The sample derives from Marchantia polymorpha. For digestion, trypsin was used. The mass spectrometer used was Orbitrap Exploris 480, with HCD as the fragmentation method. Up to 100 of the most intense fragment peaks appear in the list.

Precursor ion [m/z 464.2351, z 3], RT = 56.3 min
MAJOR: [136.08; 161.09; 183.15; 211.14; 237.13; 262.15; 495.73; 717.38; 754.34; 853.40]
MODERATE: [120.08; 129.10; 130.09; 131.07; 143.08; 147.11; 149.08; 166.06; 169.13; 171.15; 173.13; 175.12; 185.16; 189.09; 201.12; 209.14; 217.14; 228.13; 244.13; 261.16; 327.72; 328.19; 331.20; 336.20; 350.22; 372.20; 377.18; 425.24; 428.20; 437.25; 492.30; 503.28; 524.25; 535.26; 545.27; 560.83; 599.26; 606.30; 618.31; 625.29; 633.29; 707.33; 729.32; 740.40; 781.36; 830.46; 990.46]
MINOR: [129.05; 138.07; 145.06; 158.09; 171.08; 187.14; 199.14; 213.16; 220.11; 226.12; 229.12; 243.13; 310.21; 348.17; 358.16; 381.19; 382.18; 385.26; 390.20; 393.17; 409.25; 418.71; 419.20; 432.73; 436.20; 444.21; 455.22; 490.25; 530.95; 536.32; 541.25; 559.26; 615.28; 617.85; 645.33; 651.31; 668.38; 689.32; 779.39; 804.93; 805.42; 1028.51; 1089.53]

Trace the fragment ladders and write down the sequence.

Neutral mass 1389.683 Da (precursor m/z 464.2351, 3+).

The y ladder begins at 19.018 (water plus a proton) and is read from the C-terminus:
y1 175.12: +156.10 = R
y2 262.15: +87.03 = S
y3 377.18: +115.03 = tentatively D
y4 524.25: +147.07 = F
y5 625.29: +101.04 = T
y6 754.34: +129.05 = E
y7 853.40: +99.06 = V
y8 990.46: +137.06 = H
y9 1089.53: +99.07 = V
The whole peptide (MH+) lies 301.16 above the last y ion, matching an unread stretch

These singly charged ions give only part of the sequence: <gap 301.16>VHVETF<gap 115.03>SR.

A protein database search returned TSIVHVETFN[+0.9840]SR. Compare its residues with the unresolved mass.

TSI weighs 301.164, for the gap of 301.16.
N[+0.9840] weighs 115.027, for the gap of 115.03.
The peptide's calculated mass is 1389.689 Da.

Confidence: 99%
Peak identities:
175.12 y1+
262.15 y2+
377.18 y3+
524.25 y4+
625.29 y5+
754.34 y6+
853.40 y7+
990.46 y8+
495.73 y8++
1089.53 y9+
545.27 y9++
645.33 y11++
189.09 b2+
158.09 y1-NH3+
171.08 b2-H2O+
161.09 a2+
336.20 VHV internal
350.22 IVH internal
437.25 SIVH internal
120.08 imm. F